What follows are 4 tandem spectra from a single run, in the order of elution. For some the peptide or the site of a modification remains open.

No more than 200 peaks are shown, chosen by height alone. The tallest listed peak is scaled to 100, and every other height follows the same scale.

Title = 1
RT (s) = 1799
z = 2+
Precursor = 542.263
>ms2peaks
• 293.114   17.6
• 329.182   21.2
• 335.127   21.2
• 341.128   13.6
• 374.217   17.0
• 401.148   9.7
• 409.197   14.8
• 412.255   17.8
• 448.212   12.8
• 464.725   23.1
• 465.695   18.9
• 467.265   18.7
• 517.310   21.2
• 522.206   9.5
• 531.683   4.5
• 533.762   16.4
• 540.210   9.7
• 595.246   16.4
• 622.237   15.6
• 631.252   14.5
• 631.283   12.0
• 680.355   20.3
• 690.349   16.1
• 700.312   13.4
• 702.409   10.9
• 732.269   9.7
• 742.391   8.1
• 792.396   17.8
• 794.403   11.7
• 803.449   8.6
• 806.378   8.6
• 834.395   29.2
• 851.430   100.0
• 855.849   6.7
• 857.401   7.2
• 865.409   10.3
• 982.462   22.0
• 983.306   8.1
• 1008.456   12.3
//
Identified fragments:
680.355 → y6
794.403 → y7
851.430 → y8
982.462 → y9
834.395 → y8-NH3
Proposed peptide: TMGNYAELGK
Est. probability: 90%
Modifications: none
Bond coverage: 4 of 9
Order taken from the database: Y5-K10

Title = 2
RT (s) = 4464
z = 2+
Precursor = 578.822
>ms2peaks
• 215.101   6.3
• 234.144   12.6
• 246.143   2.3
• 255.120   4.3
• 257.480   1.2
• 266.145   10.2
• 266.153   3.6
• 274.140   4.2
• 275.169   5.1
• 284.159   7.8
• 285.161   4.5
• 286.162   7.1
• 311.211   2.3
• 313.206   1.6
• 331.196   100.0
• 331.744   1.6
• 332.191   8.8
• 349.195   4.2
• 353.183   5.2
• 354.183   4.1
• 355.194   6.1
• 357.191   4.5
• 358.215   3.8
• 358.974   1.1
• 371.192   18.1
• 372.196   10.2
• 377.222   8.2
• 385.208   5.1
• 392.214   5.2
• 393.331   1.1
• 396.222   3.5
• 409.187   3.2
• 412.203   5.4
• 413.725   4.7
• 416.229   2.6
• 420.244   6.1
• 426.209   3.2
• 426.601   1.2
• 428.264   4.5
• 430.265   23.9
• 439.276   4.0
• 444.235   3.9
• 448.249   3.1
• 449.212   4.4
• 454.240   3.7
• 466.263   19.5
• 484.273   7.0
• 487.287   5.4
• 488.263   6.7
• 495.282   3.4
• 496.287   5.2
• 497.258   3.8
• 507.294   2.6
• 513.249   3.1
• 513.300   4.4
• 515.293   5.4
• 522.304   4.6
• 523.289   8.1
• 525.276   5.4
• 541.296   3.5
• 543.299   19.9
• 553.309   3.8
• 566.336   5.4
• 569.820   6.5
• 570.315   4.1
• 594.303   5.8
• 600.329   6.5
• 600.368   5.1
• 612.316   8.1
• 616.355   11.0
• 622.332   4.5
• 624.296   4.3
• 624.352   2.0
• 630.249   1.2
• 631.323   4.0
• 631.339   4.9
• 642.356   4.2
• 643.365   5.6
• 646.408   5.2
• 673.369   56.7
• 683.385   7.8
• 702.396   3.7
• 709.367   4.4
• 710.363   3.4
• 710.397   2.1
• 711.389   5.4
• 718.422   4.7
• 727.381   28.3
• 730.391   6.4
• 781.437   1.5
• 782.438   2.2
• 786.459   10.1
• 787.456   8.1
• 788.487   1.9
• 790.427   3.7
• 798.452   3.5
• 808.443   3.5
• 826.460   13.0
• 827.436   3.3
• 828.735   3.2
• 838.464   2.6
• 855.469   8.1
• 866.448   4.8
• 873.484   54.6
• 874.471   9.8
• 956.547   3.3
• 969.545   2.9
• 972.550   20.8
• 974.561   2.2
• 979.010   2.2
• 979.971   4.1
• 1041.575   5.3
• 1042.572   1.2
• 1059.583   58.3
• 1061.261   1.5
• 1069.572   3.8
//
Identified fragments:
234.144 → y2
331.196 → y3
430.265 → y4
727.381 → b6
413.725 → b7 2+
496.287 → y9-H2O 2+
709.367 → b6-H2O
808.443 → b7-H2O
569.820 → p-H2O 2+
284.159 → int VPS
Proposed peptide: FESHLIVPSK
Est. probability: 70%
Close rivals: something else (30%)

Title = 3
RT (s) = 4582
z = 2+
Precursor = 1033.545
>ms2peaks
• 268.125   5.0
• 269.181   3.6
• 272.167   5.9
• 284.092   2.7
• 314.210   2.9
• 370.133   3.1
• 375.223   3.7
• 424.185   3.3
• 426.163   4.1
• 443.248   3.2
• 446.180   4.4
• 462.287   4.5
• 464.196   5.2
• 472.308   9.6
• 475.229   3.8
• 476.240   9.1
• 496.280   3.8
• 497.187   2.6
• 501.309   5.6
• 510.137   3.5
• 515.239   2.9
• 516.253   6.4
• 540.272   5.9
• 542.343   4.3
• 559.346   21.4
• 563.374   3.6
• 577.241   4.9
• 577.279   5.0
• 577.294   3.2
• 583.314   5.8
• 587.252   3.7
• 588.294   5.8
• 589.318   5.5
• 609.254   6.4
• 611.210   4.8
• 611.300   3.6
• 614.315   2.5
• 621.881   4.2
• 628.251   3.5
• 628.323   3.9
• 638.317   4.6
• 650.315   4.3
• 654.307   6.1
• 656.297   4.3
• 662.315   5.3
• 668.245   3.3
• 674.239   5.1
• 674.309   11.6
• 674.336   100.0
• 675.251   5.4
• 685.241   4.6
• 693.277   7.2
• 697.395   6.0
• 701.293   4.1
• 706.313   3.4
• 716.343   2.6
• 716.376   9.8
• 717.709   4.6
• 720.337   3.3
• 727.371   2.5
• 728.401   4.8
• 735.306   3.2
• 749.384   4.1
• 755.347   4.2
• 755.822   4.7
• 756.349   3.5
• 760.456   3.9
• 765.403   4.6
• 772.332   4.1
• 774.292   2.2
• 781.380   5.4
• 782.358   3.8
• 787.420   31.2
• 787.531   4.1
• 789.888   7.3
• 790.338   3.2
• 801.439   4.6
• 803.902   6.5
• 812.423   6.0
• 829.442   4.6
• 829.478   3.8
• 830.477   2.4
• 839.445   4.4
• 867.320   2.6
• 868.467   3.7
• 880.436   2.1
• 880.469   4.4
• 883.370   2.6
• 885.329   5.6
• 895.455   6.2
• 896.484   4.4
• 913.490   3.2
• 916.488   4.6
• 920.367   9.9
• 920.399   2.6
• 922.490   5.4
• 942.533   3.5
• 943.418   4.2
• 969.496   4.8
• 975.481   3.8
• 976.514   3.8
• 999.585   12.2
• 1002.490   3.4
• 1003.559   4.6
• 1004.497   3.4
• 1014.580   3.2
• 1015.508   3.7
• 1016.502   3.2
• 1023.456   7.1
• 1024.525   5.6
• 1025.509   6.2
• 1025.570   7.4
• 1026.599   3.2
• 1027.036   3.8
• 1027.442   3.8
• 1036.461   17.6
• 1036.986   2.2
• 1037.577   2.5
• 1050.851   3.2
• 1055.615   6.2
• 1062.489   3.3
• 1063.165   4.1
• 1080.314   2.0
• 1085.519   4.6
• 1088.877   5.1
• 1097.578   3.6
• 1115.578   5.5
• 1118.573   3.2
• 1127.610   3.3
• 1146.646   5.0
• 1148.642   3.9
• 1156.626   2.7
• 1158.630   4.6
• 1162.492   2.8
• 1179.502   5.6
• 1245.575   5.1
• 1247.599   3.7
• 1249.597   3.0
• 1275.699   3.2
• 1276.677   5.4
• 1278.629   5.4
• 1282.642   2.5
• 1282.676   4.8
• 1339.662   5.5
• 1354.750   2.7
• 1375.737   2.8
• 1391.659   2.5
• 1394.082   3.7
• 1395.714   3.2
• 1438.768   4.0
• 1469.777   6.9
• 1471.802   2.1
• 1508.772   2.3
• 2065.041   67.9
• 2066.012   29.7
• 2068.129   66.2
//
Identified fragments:
462.287 → y4
559.346 → y5
1097.578 → y9
1282.676 → y11
1438.768 → y13
812.423 → y15 2+
314.210 → b3
443.248 → b4
628.323 → b6
969.496 → b10
1247.599 → b12
803.902 → y15-NH3 2+
540.272 → b5-NH3
611.300 → b6-NH3
895.455 → b9-NH3
1024.525 → p-H2O 2+
Proposed peptide: ISLENAVGQGDYFIPTTLK
Est. probability: 90%
Modifications: none
Bond coverage: 8 of 18
Order taken from the database: I1-L3, N5-A6, V7-G8, Q9-G10, D11-Y12, F13-I14, T16-K19
Another precursor seems to contribute: EFANDNVEFLVLPSDEVK/2 at m/z 1033.01, with y3 375.223, y5 577.279, y6 674.336, y7 787.420, b7 790.338, y10 1146.646

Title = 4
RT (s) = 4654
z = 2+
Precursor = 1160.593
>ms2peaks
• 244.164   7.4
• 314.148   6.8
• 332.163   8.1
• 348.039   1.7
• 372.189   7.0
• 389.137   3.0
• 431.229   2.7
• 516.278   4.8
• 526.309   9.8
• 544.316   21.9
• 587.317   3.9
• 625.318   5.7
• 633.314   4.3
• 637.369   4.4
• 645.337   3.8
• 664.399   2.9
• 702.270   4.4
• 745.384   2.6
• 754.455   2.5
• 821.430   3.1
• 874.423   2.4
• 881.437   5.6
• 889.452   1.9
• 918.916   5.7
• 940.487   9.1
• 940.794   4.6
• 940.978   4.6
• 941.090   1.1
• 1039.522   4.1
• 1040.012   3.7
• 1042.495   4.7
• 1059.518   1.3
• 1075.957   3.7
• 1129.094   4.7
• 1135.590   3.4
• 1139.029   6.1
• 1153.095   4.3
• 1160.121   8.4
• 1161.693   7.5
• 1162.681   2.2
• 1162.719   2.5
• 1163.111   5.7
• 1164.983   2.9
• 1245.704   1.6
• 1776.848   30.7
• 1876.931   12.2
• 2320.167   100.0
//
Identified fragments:
244.164 → y2
516.278 → y6
587.317 → y7
745.384 → y9
874.423 → y10
1776.848 → y19
332.163 → b3
544.316 → b5
754.455 → b7
314.148 → b3-H2O
526.309 → b5-H2O
2320.167 → p
Proposed peptide: MLSIVPLM[Oxidation]NGGGLFETGAGGSAPK
Est. probability: 90%
Modifications: oxidation on M8
Bond coverage: 8 of 23
Order taken from the database: M1-S3, I4-V5, P6-L7, M8-F14, T16-G17, G19-A22, P23-K24

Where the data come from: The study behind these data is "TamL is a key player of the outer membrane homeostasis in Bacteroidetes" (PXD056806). Source organism: Flavobacterium johnsoniae. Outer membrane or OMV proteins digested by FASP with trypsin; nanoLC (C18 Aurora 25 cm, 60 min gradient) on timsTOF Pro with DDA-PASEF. Recorded for this sample: medium: CYE medium. Peptides were generated by digestion with trypsin. The instrument in this experiment was timsTOF Pro.